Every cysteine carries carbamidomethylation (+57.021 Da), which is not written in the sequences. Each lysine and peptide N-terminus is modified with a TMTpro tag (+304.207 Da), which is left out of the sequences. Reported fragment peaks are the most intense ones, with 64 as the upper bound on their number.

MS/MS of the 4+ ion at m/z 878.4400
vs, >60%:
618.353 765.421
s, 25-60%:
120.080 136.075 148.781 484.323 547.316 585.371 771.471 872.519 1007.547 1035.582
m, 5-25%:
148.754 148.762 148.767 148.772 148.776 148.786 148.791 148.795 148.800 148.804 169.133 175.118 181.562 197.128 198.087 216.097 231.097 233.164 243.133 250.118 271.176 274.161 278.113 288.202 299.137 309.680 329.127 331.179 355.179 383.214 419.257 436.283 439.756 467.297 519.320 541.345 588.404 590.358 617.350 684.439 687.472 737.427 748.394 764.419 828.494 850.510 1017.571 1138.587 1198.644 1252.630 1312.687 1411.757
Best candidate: NQAFIEMNTEEAANTMVNYYTSVTPVLR [0.99]
PTMs: only the fixed ones
Precursor error: +5.1 ppm
Observed mass: 3509.731 Da
Ion assignments:
y1	175.12
y2	288.20
y4	484.32
y5	585.37
y6	684.44
y7	771.47
y8	872.52
y9	1035.58
y10	1198.64
y11	1312.69
y12	1411.76
b1	419.26
b2	547.32
b3	618.35
b4	765.42
b6	1007.55
b7	1138.59
b8	1252.63
y2-NH3	271.18
y4-NH3	467.30
y9-H2O	1017.57
b4-NH3	748.39
a2	519.32
a3	590.36
a4	737.43
internal PV-CO	169.13
internal PV	197.13
internal NT-H2O	198.09
internal NT	216.10
internal TE	231.10
internal IE	243.13
internal NY-CO	250.12
internal NY	278.11
F immonium	120.08
Y immonium	136.08

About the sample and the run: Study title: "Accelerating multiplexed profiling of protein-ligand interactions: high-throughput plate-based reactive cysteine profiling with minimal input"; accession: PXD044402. The analysed material came from Homo sapiens. Recorded for this sample: strain: HEK293T; material: cell lysate; extract: DBIA-labelled cysteine peptides, streptavidin enrichment. Enzyme: trypsin. Note that the data were acquired on Orbitrap Eclipse with HCD fragmentation.